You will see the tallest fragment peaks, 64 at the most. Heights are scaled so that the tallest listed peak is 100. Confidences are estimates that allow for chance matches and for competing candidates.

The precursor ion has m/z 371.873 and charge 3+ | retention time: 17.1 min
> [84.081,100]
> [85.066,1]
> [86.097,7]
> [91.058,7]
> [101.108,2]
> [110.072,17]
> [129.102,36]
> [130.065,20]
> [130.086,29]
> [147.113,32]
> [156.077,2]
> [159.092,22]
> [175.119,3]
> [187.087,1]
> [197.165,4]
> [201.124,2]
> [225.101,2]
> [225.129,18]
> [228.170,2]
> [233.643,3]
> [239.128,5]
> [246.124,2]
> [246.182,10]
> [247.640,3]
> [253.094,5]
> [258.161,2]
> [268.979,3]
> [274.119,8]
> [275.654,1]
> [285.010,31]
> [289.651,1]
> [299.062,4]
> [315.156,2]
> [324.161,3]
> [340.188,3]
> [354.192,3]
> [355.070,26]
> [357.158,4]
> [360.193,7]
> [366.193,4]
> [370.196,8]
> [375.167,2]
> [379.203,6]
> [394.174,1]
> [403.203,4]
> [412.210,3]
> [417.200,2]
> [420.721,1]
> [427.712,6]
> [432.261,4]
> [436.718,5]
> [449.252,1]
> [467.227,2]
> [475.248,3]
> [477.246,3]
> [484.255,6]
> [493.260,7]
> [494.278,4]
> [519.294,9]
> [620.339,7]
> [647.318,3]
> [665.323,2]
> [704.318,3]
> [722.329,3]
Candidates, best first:
1. KLDHTSWVK - 0.99
PTMs: none
Formula: C51H80N14O14
Order not fixed by the main ion series: none
Annotated peaks:
mz,ion
84.081,immonium K-NH3
129.102,y_1-H2O
147.113,y_1
130.086,y_1-NH3
159.092,immonium W
110.072,immonium H
246.182,y_2
519.294,y_4
370.196,y_6-H2O^2+
620.339,y_5
493.260,y_8^2+
86.097,immonium L/I
484.255,b_8^2+
379.203,y_6^2+
427.712,y_7-H2O^2+
436.718,y_7^2+
239.128,b_4-NH3^2+
494.278,b_4
432.261,y_3
357.158,int TSW-H2O
475.248,b_8-H2O^2+
340.188,b_3-NH3
477.246,b_4-NH3
247.640,b_4^2+
467.227,int LDHT
375.167,int TSW
228.170,y_2-H2O
101.108,a_1
665.323,b_6-NH3
289.651,b_5-NH3^2+

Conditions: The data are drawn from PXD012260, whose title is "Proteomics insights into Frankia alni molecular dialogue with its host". The material is from Frankia alni ACN14a. The sample: strain: ACN14a. Cleavage enzyme: trypsin. The experiment used Q Exactive as its mass spectrometer.